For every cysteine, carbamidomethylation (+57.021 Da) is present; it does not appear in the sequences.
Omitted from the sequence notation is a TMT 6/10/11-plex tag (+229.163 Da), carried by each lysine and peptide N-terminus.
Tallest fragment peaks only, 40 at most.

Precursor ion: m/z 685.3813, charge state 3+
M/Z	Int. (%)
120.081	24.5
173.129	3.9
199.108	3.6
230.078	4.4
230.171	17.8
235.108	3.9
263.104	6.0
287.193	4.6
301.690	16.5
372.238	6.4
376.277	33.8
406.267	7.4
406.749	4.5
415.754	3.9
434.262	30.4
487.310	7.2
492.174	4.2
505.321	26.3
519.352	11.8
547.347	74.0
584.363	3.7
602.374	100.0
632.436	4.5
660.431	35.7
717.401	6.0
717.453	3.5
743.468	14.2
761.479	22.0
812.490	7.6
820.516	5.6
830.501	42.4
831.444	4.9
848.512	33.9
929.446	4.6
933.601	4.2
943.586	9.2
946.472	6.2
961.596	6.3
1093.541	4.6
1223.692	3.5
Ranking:
#1 GFIITSIFDNDPQ[Deamidated]K | 99%
PTMs: deamidation on Q13 | Elemental formula: C89[13C]8H150N18[15N]2O28 | Calculated mass: 2053.1138 Da | Mass error: +4.0 ppm | Share of listed intensity explained: 95% | Backbone bonds with an ion: 13 of 13 | Source protein: Redox-sensing transcriptional repressor Rex (rex, B8FVF9) | Protein positions: 108-121 | Organism: Desulfitobacterium hafniense | Observed mass: 2053.122 Da
Ions assigned: y1 376.277; y2 505.321; y3 602.374; y3 2+ 301.690; y4 717.401; y5 831.444; y6 946.472; y7 1093.541; b1 287.193; b2 434.262; b3 547.347; b4 660.431; b5 761.479; b6 848.512; b7 961.596; b9 1223.692; y2-H2O 487.310; y3-H2O 584.363; y6-NH3 929.446; b5-H2O 743.468; b6-H2O 830.501; b7-H2O 943.586; a2 406.267; a3 519.352; a4 632.436; a6 820.516; a7 933.601; int DN 230.078; int FD-CO 235.108; int FD 263.104; int FDND 492.174; immonium F 120.081; tag ion 230.171

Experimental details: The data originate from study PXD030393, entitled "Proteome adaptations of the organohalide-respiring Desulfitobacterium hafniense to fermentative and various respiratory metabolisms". The sample was sourced from Desulfitobacterium hafniense DCB-2. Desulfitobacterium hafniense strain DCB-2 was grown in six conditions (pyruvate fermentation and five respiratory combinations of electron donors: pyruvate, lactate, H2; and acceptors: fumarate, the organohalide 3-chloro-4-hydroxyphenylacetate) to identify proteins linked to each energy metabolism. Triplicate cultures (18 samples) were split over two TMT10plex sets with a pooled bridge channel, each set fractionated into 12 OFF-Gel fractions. Recorded for this sample: strain: DCB-2; material: cells; extract: OFF-Gel peptide fraction; fraction: 01. Digest: trypsin. How were the spectra acquired? On Orbitrap Fusion Lumos, using HCD.